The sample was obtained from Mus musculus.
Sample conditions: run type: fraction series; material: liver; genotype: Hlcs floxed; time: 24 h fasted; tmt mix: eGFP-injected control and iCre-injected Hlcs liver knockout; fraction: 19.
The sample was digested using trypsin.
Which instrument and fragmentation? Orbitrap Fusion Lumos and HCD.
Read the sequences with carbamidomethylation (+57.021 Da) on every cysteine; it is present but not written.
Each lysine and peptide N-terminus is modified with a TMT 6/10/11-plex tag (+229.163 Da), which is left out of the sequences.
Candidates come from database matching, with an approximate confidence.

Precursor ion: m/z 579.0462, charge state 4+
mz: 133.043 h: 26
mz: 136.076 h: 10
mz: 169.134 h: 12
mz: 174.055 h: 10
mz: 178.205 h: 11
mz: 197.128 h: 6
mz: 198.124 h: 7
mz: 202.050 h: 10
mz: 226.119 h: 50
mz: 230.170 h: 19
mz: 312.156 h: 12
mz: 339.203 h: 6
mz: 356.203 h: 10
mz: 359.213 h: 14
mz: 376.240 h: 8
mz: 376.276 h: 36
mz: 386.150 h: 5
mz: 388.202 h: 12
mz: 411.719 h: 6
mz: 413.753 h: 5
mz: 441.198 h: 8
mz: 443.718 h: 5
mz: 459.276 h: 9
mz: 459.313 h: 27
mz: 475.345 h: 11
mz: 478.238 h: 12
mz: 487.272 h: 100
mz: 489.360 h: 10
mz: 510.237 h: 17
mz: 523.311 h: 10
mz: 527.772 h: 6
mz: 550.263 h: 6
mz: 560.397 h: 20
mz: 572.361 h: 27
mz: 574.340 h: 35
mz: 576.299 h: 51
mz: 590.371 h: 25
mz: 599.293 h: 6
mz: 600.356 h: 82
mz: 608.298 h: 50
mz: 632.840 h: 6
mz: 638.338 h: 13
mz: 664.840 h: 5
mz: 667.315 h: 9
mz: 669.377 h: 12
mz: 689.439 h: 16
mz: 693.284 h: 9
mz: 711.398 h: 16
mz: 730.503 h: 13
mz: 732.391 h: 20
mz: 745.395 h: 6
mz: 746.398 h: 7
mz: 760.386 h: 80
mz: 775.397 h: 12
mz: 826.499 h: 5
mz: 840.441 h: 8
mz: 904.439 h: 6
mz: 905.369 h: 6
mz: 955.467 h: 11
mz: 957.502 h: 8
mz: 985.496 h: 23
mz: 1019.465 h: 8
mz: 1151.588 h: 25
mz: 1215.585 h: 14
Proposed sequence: EQICPQIPVDEHDM[+15.9949]K (confident, 99%)
Modifications: oxidation on M14
Error: +0.5 ppm
Order taken from the database: P5-Q6, P8-V9
What each peak is:
- Imm-C(cam), 133.043
- int(PV-CO), 169.134
- int(PV), 197.128
- int(PQ-CO), 198.124
- int(PQ), 226.119
- cleaved tag, 230.170
- int(PVD), 312.156
- int(PQI), 339.203
- y4-CH4SO++, 356.203
- b1, 359.213
- y1, 376.276
- int(CPQ), 386.150
- y4++, 388.202
- int(PVDE), 441.198
- y5-H2O++, 443.718
- a2, 459.276
- y2-CH4SO, 459.313
- y6-CH4SO++, 478.238
- b2, 487.272
- y6++, 510.237
- y2, 523.311
- a3, 572.361
- y3-CH4SO, 574.340
- y8-CH4SO++, 576.299
- y8-H2O++, 599.293
- b3, 600.356
- y8++, 608.298
- y9-CH4SO++, 632.840
- y3, 638.338
- y9++, 664.840
- int(PVDEHD), 693.284
- y4-CH4SO, 711.398
- a4, 732.391
- b4, 760.386
- y4, 775.397
- y5-CH4SO, 840.441
- y5, 904.439
- y6-CH4SO, 955.467
- a6, 957.502
- b6, 985.496
- y6, 1019.465
- y8-CH4SO, 1151.588
- y8, 1215.585